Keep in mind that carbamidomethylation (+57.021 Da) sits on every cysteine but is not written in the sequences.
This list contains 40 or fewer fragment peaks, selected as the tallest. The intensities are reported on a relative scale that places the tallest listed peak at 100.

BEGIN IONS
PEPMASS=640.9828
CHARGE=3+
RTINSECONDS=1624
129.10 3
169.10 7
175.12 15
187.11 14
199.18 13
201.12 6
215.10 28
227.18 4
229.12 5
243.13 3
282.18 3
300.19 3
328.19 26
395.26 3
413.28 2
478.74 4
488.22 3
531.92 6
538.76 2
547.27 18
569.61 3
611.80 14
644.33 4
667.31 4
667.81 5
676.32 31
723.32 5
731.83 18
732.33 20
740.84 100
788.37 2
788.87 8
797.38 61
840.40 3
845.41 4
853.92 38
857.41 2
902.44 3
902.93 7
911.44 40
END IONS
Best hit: VDLIEEEHVCSAAHRR [very high]
PTMs: only the fixed ones
Bond coverage: 10 of 15
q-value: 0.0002
Precursor neutral mass: 1919.927 Da
Residues the ladder does not order: C10-R15
Fragment assignments:
175.12: y1+
187.11: a2+
199.18: int. LI-CO
201.12: int. DL-CO
215.10: b2+
227.18: int. LI
229.12: int. DL
243.13: int. IE
300.19: a3+
328.19: b3+
478.74: y8++
531.92: y13+++
538.76: y9-NH3++
547.27: y9++
569.61: y14+++
611.80: y10++
667.31: y11-H2O++
667.81: y11-NH3++
676.32: y11++
731.83: y12-H2O++
732.33: y12-NH3++
740.84: y12++
788.37: y13-H2O++
788.87: y13-NH3++
797.38: y13++
845.41: y14-NH3++
853.92: y14++
857.41: y7+
902.44: y15-H2O++
902.93: y15-NH3++
911.44: y15++

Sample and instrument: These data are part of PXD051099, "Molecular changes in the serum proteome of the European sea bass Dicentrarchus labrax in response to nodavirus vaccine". Organism: Dicentrarchus labrax. Conditions of this sample: material: blood serum. The peptides come from proteins digested with trypsin. Run on Orbitrap Exploris 480.